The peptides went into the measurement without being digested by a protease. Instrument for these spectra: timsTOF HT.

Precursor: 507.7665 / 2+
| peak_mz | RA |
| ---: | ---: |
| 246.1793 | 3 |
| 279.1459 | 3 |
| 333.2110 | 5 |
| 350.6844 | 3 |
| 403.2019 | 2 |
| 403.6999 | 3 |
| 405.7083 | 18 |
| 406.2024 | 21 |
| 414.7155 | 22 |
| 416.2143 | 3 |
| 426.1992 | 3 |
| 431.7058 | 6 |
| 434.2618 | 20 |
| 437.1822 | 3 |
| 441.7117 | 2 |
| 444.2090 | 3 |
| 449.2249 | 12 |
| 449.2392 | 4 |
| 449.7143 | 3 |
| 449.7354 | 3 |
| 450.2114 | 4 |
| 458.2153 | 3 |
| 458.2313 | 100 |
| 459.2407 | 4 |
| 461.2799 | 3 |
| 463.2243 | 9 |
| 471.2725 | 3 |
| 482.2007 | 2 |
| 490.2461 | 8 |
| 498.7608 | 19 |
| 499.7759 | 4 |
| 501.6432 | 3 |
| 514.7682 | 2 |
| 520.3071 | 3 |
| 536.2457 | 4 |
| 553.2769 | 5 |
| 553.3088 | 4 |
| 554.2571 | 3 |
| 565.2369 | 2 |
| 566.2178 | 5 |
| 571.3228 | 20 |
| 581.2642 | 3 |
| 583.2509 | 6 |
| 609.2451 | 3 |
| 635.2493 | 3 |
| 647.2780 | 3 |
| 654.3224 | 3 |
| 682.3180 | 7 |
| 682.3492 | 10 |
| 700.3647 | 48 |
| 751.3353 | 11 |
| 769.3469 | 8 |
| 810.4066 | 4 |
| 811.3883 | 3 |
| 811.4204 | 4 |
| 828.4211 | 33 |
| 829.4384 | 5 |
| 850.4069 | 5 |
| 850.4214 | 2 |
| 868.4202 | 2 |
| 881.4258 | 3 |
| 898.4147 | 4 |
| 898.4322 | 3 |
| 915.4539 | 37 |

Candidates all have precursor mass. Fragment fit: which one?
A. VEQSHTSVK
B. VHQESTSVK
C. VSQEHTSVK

VSQEHTSVK, choice C.

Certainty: confident, 99%
Peak assignments: y2 246.18, y3 333.21, y6 2+ 350.68, y7-H2O 2+ 405.71, y7-NH3 2+ 406.20, y7 2+ 414.72, a4 416.21, b4-H2O 426.20, y4 434.26, b4 444.21, y8-H2O 2+ 449.22, y8-NH3 2+ 449.71, y8 2+ 458.23, SQEH internal 482.20, precursor-H2O 2+ 498.76, a5 553.28, y5-H2O 553.31, y5 571.32, b5 581.26, a6 654.32, b6 682.32, y6-H2O 682.35, y6 700.36, b7-H2O 751.34, b7 769.35, y7-H2O 810.41, y7-NH3 811.39, y7 828.42, b8-H2O 850.41, b8 868.42, y8-NH3 898.43, y8 915.45